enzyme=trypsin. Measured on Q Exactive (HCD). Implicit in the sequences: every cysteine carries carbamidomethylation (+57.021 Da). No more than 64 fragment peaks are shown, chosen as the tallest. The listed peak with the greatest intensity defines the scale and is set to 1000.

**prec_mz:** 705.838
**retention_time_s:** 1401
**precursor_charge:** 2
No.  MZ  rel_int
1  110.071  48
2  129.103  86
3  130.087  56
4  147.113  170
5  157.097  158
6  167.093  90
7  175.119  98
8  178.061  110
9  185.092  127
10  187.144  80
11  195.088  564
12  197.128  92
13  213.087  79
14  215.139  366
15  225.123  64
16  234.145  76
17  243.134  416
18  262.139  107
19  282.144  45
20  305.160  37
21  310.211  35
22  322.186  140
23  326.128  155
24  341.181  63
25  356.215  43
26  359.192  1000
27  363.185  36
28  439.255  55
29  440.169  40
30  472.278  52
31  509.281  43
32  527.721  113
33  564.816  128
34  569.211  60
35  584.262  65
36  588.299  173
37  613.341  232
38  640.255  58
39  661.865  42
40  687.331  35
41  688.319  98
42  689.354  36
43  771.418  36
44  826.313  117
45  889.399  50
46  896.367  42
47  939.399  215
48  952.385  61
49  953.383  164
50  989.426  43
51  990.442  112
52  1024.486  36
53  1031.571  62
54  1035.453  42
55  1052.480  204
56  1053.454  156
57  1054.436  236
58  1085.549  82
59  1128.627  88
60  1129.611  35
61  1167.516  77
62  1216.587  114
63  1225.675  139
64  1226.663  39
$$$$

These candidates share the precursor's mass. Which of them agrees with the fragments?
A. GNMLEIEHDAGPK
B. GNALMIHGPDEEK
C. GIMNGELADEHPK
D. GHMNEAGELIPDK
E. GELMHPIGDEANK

Candidate D, GHMNEAGELIPDK. b and y ions that find a matching peak: 3 for A, 1 for B, 3 for C, 15 for D and 1 for E.

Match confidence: almost certain, 99%
Assignments:
359.19: y3+
195.09: b2+
939.40: b9+
1052.48: b10+
147.11: y1+
326.13: b3+
185.09: internal PD-CO
826.31: b8+
1216.59: y11+
262.14: y2+
167.09: a2+
129.10: y1-H2O+
1085.55: y10+
213.09: internal PD
341.18: y3-H2O+
569.21: b5+
640.26: b6+
130.09: y1-NH3+
439.26: internal LIPD
472.28: y4+
110.07: imm(H)
1035.45: b10-NH3+
440.17: b4+
771.42: y7+
1024.49: a10+
Likely co-fragmented peptide: ELITGCM(+15.99)PQESK, 2+, precursor 704.82. Ions: y2+ 234.15, b2+ 243.13, b3+ 356.22, y3+ 363.19, y5+ 588.30, y8+ 952.39